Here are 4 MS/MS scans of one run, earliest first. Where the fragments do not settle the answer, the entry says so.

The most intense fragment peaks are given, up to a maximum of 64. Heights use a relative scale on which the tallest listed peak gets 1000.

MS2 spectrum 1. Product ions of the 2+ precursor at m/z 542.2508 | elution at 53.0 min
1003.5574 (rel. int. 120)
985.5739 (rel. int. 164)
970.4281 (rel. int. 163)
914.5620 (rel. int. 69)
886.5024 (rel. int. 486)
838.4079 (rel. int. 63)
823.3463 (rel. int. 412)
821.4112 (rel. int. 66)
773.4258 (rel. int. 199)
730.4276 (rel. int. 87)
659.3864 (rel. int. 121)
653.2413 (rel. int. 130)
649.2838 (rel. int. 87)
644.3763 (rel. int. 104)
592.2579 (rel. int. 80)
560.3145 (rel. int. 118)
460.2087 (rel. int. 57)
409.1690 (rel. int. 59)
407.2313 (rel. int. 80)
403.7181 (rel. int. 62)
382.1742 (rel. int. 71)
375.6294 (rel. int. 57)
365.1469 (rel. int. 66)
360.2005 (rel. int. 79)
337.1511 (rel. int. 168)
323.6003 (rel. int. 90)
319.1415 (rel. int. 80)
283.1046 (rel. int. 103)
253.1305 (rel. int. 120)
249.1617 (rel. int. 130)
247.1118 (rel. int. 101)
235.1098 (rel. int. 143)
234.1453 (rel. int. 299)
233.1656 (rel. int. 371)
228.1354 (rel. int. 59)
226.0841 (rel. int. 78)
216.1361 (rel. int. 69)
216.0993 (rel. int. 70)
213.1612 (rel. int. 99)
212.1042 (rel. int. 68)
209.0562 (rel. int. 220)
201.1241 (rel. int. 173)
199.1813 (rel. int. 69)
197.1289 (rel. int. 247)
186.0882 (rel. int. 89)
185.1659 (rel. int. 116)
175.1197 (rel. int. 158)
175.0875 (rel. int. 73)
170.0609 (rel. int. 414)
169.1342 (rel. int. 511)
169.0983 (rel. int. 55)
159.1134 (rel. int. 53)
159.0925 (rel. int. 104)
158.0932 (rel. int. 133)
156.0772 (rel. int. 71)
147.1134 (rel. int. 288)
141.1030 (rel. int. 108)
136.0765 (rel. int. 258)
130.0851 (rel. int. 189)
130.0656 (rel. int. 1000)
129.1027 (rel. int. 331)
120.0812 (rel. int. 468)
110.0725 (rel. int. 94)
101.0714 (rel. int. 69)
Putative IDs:
1) IFGLC[Methylthio]NNEK: 99%
Share of listed intensity explained: 23%; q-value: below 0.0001; Order not fixed by the main ion series: G3-L4, C5-E8
Identified fragments:
1003.5574 (rel. int. 120) [?]
985.5739 (rel. int. 164) [?]
970.4281 (rel. int. 163) [y8]
914.5620 (rel. int. 69) [?]
886.5024 (rel. int. 486) [?]
838.4079 (rel. int. 63) [?]
823.3463 (rel. int. 412) [y7]
821.4112 (rel. int. 66) [?]
773.4258 (rel. int. 199) [?]
730.4276 (rel. int. 87) [?]
659.3864 (rel. int. 121) [?]
653.2413 (rel. int. 130) [y5]
649.2838 (rel. int. 87) [?]
644.3763 (rel. int. 104) [?]
592.2579 (rel. int. 80) [?]
560.3145 (rel. int. 118) [?]
460.2087 (rel. int. 57) [?]
409.1690 (rel. int. 59) [?]
407.2313 (rel. int. 80) [?]
403.7181 (rel. int. 62) [?]
382.1742 (rel. int. 71) [?]
375.6294 (rel. int. 57) [?]
365.1469 (rel. int. 66) [?]
360.2005 (rel. int. 79) [?]
337.1511 (rel. int. 168) [?]
323.6003 (rel. int. 90) [?]
319.1415 (rel. int. 80) [?]
283.1046 (rel. int. 103) [?]
253.1305 (rel. int. 120) [?]
249.1617 (rel. int. 130) [?]
247.1118 (rel. int. 101) [?]
235.1098 (rel. int. 143) [?]
234.1453 (rel. int. 299) [?]
233.1656 (rel. int. 371) [a2]
228.1354 (rel. int. 59) [?]
226.0841 (rel. int. 78) [?]
216.1361 (rel. int. 69) [?]
216.0993 (rel. int. 70) [?]
213.1612 (rel. int. 99) [?]
212.1042 (rel. int. 68) [?]
209.0562 (rel. int. 220) [?]
201.1241 (rel. int. 173) [?]
199.1813 (rel. int. 69) [?]
197.1289 (rel. int. 247) [?]
186.0882 (rel. int. 89) [?]
185.1659 (rel. int. 116) [?]
175.1197 (rel. int. 158) [?]
175.0875 (rel. int. 73) [?]
170.0609 (rel. int. 414) [?]
169.1342 (rel. int. 511) [?]
169.0983 (rel. int. 55) [?]
159.1134 (rel. int. 53) [?]
159.0925 (rel. int. 104) [?]
158.0932 (rel. int. 133) [?]
156.0772 (rel. int. 71) [?]
147.1134 (rel. int. 288) [y1]
141.1030 (rel. int. 108) [?]
136.0765 (rel. int. 258) [?]
130.0851 (rel. int. 189) [y1-NH3]
130.0656 (rel. int. 1000) [?]
129.1027 (rel. int. 331) [y1-H2O]
120.0812 (rel. int. 468) [F immonium]
110.0725 (rel. int. 94) [?]
101.0714 (rel. int. 69) [?]

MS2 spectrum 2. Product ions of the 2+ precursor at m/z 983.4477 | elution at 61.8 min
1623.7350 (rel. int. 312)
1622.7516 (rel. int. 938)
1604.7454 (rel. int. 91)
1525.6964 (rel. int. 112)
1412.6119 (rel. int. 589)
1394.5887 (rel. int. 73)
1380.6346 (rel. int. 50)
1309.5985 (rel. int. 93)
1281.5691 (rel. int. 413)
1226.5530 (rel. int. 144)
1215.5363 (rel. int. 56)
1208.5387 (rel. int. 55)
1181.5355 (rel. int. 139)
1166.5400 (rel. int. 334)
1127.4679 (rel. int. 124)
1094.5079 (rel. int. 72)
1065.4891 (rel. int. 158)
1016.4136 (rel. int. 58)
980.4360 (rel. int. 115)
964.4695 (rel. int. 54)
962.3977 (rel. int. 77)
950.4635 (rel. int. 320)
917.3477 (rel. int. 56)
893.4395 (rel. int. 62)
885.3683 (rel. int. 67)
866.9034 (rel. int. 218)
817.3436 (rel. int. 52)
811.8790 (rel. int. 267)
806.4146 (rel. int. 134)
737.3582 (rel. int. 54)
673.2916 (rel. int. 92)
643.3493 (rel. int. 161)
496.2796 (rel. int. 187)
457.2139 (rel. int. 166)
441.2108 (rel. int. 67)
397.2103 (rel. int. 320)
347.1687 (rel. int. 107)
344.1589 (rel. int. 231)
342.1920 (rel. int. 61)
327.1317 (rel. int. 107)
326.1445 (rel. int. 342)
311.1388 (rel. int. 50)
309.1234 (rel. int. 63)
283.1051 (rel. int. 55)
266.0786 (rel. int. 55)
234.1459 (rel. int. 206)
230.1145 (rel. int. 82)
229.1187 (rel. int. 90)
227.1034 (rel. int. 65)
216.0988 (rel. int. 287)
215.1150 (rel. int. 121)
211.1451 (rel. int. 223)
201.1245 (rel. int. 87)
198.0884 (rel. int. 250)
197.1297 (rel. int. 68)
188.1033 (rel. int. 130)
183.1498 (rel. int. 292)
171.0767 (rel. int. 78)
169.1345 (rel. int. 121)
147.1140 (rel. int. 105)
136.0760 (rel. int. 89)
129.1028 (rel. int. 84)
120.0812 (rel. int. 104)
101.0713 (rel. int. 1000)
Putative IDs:
1) DLIDEAQSNGWQYVGDR: 90%
Share of listed intensity explained: 16%; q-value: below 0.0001; Order not fixed by the main ion series: D1-L2, I3-E5, N9-W11, Q12-V14, G15-R17
Identified fragments:
1623.7350 (rel. int. 312) [?]
1622.7516 (rel. int. 938) [?]
1604.7454 (rel. int. 91) [?]
1525.6964 (rel. int. 112) [?]
1412.6119 (rel. int. 589) [?]
1394.5887 (rel. int. 73) [?]
1380.6346 (rel. int. 50) [y12]
1309.5985 (rel. int. 93) [y11]
1281.5691 (rel. int. 413) [?]
1226.5530 (rel. int. 144) [?]
1215.5363 (rel. int. 56) [?]
1208.5387 (rel. int. 55) [?]
1181.5355 (rel. int. 139) [y10]
1166.5400 (rel. int. 334) [?]
1127.4679 (rel. int. 124) [?]
1094.5079 (rel. int. 72) [y9]
1065.4891 (rel. int. 158) [?]
1016.4136 (rel. int. 58) [?]
980.4360 (rel. int. 115) [?]
964.4695 (rel. int. 54) [?]
962.3977 (rel. int. 77) [?]
950.4635 (rel. int. 320) [?]
917.3477 (rel. int. 56) [?]
893.4395 (rel. int. 62) [?]
885.3683 (rel. int. 67) [?]
866.9034 (rel. int. 218) [?]
817.3436 (rel. int. 52) [?]
811.8790 (rel. int. 267) [?]
806.4146 (rel. int. 134) [?]
737.3582 (rel. int. 54) [y6]
673.2916 (rel. int. 92) [?]
643.3493 (rel. int. 161) [?]
496.2796 (rel. int. 187) [?]
457.2139 (rel. int. 166) [?]
441.2108 (rel. int. 67) [?]
397.2103 (rel. int. 320) [?]
347.1687 (rel. int. 107) [y3]
344.1589 (rel. int. 231) [?]
342.1920 (rel. int. 61) [?]
327.1317 (rel. int. 107) [?]
326.1445 (rel. int. 342) [?]
311.1388 (rel. int. 50) [?]
309.1234 (rel. int. 63) [?]
283.1051 (rel. int. 55) [?]
266.0786 (rel. int. 55) [?]
234.1459 (rel. int. 206) [?]
230.1145 (rel. int. 82) [?]
229.1187 (rel. int. 90) [b2]
227.1034 (rel. int. 65) [?]
216.0988 (rel. int. 287) [?]
215.1150 (rel. int. 121) [?]
211.1451 (rel. int. 223) [?]
201.1245 (rel. int. 87) [a2]
198.0884 (rel. int. 250) [?]
197.1297 (rel. int. 68) [?]
188.1033 (rel. int. 130) [?]
183.1498 (rel. int. 292) [?]
171.0767 (rel. int. 78) [?]
169.1345 (rel. int. 121) [?]
147.1140 (rel. int. 105) [?]
136.0760 (rel. int. 89) [Y immonium]
129.1028 (rel. int. 84) [?]
120.0812 (rel. int. 104) [?]
101.0713 (rel. int. 1000) [Q immonium]

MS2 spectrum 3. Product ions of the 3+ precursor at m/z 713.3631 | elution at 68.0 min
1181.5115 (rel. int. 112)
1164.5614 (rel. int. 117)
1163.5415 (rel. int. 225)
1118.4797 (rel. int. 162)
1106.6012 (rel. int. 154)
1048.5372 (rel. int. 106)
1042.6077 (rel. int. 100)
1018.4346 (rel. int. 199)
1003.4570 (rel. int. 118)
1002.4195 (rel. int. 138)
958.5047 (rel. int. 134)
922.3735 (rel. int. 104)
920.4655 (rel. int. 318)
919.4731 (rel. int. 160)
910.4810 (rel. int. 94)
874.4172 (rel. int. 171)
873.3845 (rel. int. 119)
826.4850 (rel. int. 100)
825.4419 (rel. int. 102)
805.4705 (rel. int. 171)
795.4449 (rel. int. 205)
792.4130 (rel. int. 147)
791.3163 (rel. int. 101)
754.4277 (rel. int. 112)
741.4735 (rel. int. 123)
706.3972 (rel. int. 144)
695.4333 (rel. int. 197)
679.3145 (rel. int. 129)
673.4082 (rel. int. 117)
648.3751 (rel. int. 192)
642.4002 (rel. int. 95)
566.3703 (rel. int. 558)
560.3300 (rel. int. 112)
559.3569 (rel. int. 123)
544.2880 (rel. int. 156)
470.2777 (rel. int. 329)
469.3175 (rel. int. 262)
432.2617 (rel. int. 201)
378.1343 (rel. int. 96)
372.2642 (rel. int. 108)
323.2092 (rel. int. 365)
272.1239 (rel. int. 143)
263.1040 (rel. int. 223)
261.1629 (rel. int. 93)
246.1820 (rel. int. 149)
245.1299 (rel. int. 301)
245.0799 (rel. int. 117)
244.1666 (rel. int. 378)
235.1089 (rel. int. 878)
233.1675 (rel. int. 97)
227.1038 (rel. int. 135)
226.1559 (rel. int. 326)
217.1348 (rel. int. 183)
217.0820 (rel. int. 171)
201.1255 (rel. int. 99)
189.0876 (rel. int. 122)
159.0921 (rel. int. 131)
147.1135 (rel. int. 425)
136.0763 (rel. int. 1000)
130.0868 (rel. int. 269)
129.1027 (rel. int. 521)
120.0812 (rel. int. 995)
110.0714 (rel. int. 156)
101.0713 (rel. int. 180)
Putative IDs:
1) VGQIDIGLALGVESM[Oxidation]TNNYK: 60%
Identified fragments:
1181.5115 (rel. int. 112) [?]
1164.5614 (rel. int. 117) [?]
1163.5415 (rel. int. 225) [?]
1118.4797 (rel. int. 162) [?]
1106.6012 (rel. int. 154) [?]
1048.5372 (rel. int. 106) [?]
1042.6077 (rel. int. 100) [?]
1018.4346 (rel. int. 199) [?]
1003.4570 (rel. int. 118) [?]
1002.4195 (rel. int. 138) [y8]
958.5047 (rel. int. 134) [?]
922.3735 (rel. int. 104) [?]
920.4655 (rel. int. 318) [?]
919.4731 (rel. int. 160) [?]
910.4810 (rel. int. 94) [?]
874.4172 (rel. int. 171) [?]
873.3845 (rel. int. 119) [y7]
826.4850 (rel. int. 100) [?]
825.4419 (rel. int. 102) [?]
805.4705 (rel. int. 171) [?]
795.4449 (rel. int. 205) [?]
792.4130 (rel. int. 147) [?]
791.3163 (rel. int. 101) [?]
754.4277 (rel. int. 112) [?]
741.4735 (rel. int. 123) [?]
706.3972 (rel. int. 144) [?]
695.4333 (rel. int. 197) [?]
679.3145 (rel. int. 129) [?]
673.4082 (rel. int. 117) [?]
648.3751 (rel. int. 192) [?]
642.4002 (rel. int. 95) [?]
566.3703 (rel. int. 558) [?]
560.3300 (rel. int. 112) [?]
559.3569 (rel. int. 123) [?]
544.2880 (rel. int. 156) [?]
470.2777 (rel. int. 329) [?]
469.3175 (rel. int. 262) [?]
432.2617 (rel. int. 201) [?]
378.1343 (rel. int. 96) [?]
372.2642 (rel. int. 108) [?]
323.2092 (rel. int. 365) [?]
272.1239 (rel. int. 143) [?]
263.1040 (rel. int. 223) [?]
261.1629 (rel. int. 93) [?]
246.1820 (rel. int. 149) [?]
245.1299 (rel. int. 301) [?]
245.0799 (rel. int. 117) [?]
244.1666 (rel. int. 378) [?]
235.1089 (rel. int. 878) [?]
233.1675 (rel. int. 97) [?]
227.1038 (rel. int. 135) [?]
226.1559 (rel. int. 326) [?]
217.1348 (rel. int. 183) [?]
217.0820 (rel. int. 171) [?]
201.1255 (rel. int. 99) [?]
189.0876 (rel. int. 122) [?]
159.0921 (rel. int. 131) [?]
147.1135 (rel. int. 425) [y1]
136.0763 (rel. int. 1000) [Y immonium]
130.0868 (rel. int. 269) [y1-NH3]
129.1027 (rel. int. 521) [a2]
120.0812 (rel. int. 995) [?]
110.0714 (rel. int. 156) [?]
101.0713 (rel. int. 180) [Q immonium]

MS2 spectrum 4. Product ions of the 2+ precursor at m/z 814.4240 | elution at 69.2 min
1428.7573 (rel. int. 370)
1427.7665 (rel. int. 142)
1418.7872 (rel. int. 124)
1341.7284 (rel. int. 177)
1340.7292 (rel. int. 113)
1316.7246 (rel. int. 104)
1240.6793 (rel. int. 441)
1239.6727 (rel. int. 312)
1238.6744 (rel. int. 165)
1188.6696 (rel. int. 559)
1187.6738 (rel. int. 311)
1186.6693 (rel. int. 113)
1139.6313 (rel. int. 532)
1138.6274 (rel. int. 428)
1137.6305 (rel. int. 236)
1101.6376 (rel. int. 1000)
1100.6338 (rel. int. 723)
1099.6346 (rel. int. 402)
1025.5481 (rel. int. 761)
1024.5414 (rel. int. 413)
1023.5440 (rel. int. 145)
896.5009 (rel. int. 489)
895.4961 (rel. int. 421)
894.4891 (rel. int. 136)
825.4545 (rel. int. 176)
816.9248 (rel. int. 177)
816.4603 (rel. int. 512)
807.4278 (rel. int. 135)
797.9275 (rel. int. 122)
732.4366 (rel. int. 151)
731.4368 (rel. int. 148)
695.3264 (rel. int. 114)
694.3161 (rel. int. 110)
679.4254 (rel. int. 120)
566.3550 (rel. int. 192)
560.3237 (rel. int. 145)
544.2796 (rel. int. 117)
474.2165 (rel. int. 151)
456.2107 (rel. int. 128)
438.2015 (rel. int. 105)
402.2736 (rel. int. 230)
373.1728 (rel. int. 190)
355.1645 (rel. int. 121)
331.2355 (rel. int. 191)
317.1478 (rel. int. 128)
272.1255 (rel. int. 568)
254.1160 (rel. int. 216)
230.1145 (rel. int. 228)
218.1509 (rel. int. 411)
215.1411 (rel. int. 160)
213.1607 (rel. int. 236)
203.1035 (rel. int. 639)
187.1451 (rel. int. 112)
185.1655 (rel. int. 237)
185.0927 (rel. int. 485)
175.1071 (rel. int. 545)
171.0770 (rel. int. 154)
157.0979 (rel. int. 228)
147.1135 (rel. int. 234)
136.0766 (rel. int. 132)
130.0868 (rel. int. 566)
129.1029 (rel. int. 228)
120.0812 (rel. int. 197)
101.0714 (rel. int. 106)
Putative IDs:
1) TTSTTLESELYAIAK: 99%
Share of listed intensity explained: 27%; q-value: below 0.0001; Order not fixed by the main ion series: S3-L6, S8-Y11
Identified fragments:
1428.7573 (rel. int. 370) [?]
1427.7665 (rel. int. 142) [?]
1418.7872 (rel. int. 124) [?]
1341.7284 (rel. int. 177) [?]
1340.7292 (rel. int. 113) [?]
1316.7246 (rel. int. 104) [?]
1240.6793 (rel. int. 441) [?]
1239.6727 (rel. int. 312) [?]
1238.6744 (rel. int. 165) [?]
1188.6696 (rel. int. 559) [?]
1187.6738 (rel. int. 311) [?]
1186.6693 (rel. int. 113) [?]
1139.6313 (rel. int. 532) [?]
1138.6274 (rel. int. 428) [?]
1137.6305 (rel. int. 236) [?]
1101.6376 (rel. int. 1000) [?]
1100.6338 (rel. int. 723) [?]
1099.6346 (rel. int. 402) [?]
1025.5481 (rel. int. 761) [?]
1024.5414 (rel. int. 413) [?]
1023.5440 (rel. int. 145) [y9]
896.5009 (rel. int. 489) [?]
895.4961 (rel. int. 421) [?]
894.4891 (rel. int. 136) [y8]
825.4545 (rel. int. 176) [?]
816.9248 (rel. int. 177) [?]
816.4603 (rel. int. 512) [?]
807.4278 (rel. int. 135) [?]
797.9275 (rel. int. 122) [?]
732.4366 (rel. int. 151) [?]
731.4368 (rel. int. 148) [?]
695.3264 (rel. int. 114) [?]
694.3161 (rel. int. 110) [?]
679.4254 (rel. int. 120) [?]
566.3550 (rel. int. 192) [?]
560.3237 (rel. int. 145) [?]
544.2796 (rel. int. 117) [?]
474.2165 (rel. int. 151) [b5-H2O]
456.2107 (rel. int. 128) [?]
438.2015 (rel. int. 105) [?]
402.2736 (rel. int. 230) [y4]
373.1728 (rel. int. 190) [b4-H2O]
355.1645 (rel. int. 121) [?]
331.2355 (rel. int. 191) [y3]
317.1478 (rel. int. 128) [?]
272.1255 (rel. int. 568) [b3-H2O]
254.1160 (rel. int. 216) [?]
230.1145 (rel. int. 228) [?]
218.1509 (rel. int. 411) [y2]
215.1411 (rel. int. 160) [?]
213.1607 (rel. int. 236) [?]
203.1035 (rel. int. 639) [b2]
187.1451 (rel. int. 112) [?]
185.1655 (rel. int. 237) [?]
185.0927 (rel. int. 485) [b2-H2O]
175.1071 (rel. int. 545) [a2]
171.0770 (rel. int. 154) [?]
157.0979 (rel. int. 228) [?]
147.1135 (rel. int. 234) [y1]
136.0766 (rel. int. 132) [Y immonium]
130.0868 (rel. int. 566) [y1-NH3]
129.1029 (rel. int. 228) [y1-H2O]
120.0812 (rel. int. 197) [?]
101.0714 (rel. int. 106) [?]

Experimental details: Organism(s): Saccharomyces cerevisiae. Conditions of this sample: material: mitochondria; method: Orbitrap Exploris 480, DDA positive mode. Digestion protease: trypsin.